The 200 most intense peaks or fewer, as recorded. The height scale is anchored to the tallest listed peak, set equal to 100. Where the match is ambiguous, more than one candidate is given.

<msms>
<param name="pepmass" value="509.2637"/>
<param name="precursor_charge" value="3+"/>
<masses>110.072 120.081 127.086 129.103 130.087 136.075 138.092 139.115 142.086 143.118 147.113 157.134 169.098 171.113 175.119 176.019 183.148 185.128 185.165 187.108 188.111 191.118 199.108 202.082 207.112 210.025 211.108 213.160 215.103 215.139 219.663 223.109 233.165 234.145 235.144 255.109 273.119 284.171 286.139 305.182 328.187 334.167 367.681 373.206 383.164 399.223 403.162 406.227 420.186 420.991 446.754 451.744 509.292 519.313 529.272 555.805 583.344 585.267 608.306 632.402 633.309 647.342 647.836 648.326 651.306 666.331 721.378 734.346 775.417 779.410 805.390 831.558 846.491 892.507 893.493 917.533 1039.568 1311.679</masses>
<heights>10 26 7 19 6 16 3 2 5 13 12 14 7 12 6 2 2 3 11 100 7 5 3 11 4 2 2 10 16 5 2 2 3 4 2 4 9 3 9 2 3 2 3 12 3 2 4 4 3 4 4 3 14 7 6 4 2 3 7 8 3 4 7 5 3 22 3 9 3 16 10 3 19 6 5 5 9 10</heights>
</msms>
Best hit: DVNSAFLLHSTGHK [99%]
Modified residues: none
Molecular formula: C67H104N20O21
Theoretical neutral mass: 1524.7685 Da
Matched intensity: 52%
Cleavages seen: 9 of 13
Measured neutral mass: 1524.769 Da
What each peak is: 147.11 y1+, 284.17 y2+, 529.27 y5+, 666.33 y6+, 779.41 y7+, 892.51 y8+, 446.75 y8++, 1039.57 y9+, 555.81 y10++, 1311.68 y12+, 215.10 b2+, 129.10 y1-H2O+, 130.09 y1-NH3+, 648.33 y6-H2O+, 647.34 y12-H2O++, 647.84 y12-NH3++, 187.11 a2+, 202.08 internal NS, 255.11 internal NSA-H2O, 273.12 internal NSA, 383.16 internal HSTG, 420.19 internal NSAF, 110.07 imm. H, 120.08 imm. F, 188.11 a2+ isotope

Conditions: Sample from Flavobacterium johnsoniae. The sample: strain: CJ1827 (streptomycin-resistant derivative of ATCC 17061); material: cell lysate; medium: Casitone Yeast Extract (CYE); extract: anti-GFP co-immunoprecipitation after DSSO cross-linking. The peptides result from digestion with trypsin. The instrument used was Q Exactive Plus. The peak lists were processed by MaxQuant, which moves fragments of known charge to their 1+ m/z.